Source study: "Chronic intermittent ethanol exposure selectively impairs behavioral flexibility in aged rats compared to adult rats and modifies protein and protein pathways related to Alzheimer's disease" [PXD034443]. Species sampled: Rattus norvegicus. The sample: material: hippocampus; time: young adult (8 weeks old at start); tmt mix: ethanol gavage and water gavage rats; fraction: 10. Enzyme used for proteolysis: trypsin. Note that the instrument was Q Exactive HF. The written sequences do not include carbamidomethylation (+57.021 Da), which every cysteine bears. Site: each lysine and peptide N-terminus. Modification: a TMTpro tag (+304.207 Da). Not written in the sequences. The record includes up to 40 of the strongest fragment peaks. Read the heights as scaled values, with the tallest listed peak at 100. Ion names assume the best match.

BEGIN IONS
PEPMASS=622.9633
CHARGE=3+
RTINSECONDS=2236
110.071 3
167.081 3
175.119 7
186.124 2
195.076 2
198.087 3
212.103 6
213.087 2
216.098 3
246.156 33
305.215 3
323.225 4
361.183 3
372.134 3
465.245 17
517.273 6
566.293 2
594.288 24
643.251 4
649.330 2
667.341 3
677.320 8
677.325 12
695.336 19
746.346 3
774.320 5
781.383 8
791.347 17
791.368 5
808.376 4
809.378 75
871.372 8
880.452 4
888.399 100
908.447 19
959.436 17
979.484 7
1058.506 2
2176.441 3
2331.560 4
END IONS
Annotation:
y1 +R: 175.12
y2 +A: 246.16
y3 +D: 361.18
y5 +GV: 517.27
y7 +NC: 791.35
y8 +P: 888.40
y9 +A: 959.44
y10 +V: 1058.51
b1 +C: 465.25
b2 +E: 594.29
b3 +T: 695.34
b4 +N: 809.38
b5 +V: 908.45
b6 +A: 979.48
y7-NH3: 774.32
y8-NH3: 871.37
b3-H2O: 677.33
b4-H2O: 791.37
a2: 566.29
a3: 667.34
a4: 781.38
a5: 880.45
int TN-H2O: 198.09
int PN: 212.10
int TN: 216.10
int PNC: 372.13
int PNCGVD: 643.25
tag ion: 305.22
Call: CETNVAPNCGVDAR (prob. 99%)
Mods: only the fixed ones
Elemental formula: C68[13C]7H124N22[15N]2O27S2
Calculated mass: 1865.8685 Da
Precursor mass error: -0.2 ppm
Share of listed intensity explained: 91%
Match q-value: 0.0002
Observed mass: 1865.868 Da
Order not shown by the fragments: N8-C9, G10-V11